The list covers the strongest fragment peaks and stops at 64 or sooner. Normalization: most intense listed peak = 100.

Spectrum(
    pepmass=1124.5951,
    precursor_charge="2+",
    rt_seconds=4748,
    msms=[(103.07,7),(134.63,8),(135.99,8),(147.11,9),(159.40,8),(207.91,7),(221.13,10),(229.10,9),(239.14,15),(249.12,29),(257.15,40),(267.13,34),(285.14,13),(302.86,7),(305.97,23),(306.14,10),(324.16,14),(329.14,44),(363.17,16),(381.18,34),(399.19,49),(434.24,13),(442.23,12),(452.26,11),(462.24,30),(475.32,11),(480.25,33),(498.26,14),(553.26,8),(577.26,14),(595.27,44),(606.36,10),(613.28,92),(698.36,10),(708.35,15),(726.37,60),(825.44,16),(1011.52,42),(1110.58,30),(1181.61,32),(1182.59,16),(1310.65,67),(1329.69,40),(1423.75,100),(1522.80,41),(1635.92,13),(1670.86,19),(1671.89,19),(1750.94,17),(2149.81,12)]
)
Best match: (+42.01)-ELGGVDLVIEAVFEEMSLKK [65%]; another sequence or form [35%]
Fragment assignments:
y(1)	147.11
a(2)	257.15
b(2)-H2O	267.13
b(2)	285.14
b(3)-H2O	324.16
int. GGVD	329.14
b(4)-H2O	381.18
b(4)	399.19
y(4)	475.32
b(5)-H2O	480.25
b(5)	498.26
b(6)-H2O	595.27
y(5)	606.36
b(6)	613.28
b(7)-H2O	708.35
b(7)	726.37
b(8)	825.44
y(8)	1011.52
y(9)	1110.58
y(10)	1181.61
y(11)	1310.65
y(12)	1423.75
y(13)	1522.80
y(14)	1635.92
y(15)	1750.94

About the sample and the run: The sample under study is from Homo sapiens. enzyme=trypsin. Measured on Q Exactive HF.